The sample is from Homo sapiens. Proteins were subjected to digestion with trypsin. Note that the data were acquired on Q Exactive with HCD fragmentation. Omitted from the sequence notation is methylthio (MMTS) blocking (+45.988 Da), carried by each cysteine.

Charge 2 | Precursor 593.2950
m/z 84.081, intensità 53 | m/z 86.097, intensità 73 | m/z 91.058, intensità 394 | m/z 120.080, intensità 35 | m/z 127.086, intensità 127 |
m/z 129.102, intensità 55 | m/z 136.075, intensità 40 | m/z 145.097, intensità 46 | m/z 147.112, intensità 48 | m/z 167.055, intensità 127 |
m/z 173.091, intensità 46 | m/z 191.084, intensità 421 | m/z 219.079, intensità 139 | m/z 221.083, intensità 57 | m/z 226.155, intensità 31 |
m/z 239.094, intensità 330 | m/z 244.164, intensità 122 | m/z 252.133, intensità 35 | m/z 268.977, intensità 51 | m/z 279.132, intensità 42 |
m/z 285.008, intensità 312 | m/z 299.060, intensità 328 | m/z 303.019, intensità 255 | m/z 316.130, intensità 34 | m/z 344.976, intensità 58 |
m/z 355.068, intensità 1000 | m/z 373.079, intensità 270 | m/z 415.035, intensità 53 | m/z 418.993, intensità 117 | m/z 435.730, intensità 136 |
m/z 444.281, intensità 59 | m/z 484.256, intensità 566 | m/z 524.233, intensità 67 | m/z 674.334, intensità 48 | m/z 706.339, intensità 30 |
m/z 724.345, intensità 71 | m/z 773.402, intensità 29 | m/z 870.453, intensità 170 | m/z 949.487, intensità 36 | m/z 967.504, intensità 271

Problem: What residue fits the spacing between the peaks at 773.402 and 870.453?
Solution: The peaks are 97.051 apart, matching proline (P) with residue mass 97.053.

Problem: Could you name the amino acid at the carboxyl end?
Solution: The residue is lysine (K).

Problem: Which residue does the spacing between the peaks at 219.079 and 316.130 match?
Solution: Subtraction gives 97.051, which matches the residue mass of proline (P) (97.053).

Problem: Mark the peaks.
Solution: y1 +K (147.112) | y2 +P (244.164) | y4 +LS (444.281) | y6 +DD (674.334) | y7 +V (773.402) | y8 +P (870.453) | y8(2+) (435.730) | y9 +P (967.504) | y9(2+) (484.256) | b2 +M(ox)A (219.079) | b3 +P (316.130) | y1-H2O (129.102) | y2-H2O (226.155) | y9-H2O (949.487) | b3-CH4SO (252.133) | a2 (191.084) | int(PPVDD) (524.233) | imm. K-NH3 (84.081) | imm. L/I (86.097)

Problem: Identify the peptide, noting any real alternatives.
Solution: M(ox)APPVDDLSPK
Certainty: 99%
Lower-ranked matches: none

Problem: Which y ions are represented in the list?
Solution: y1, y2, y4, y6, y7, y8 and y9.

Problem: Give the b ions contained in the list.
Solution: b2 and b3.

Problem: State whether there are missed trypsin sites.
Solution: There are none.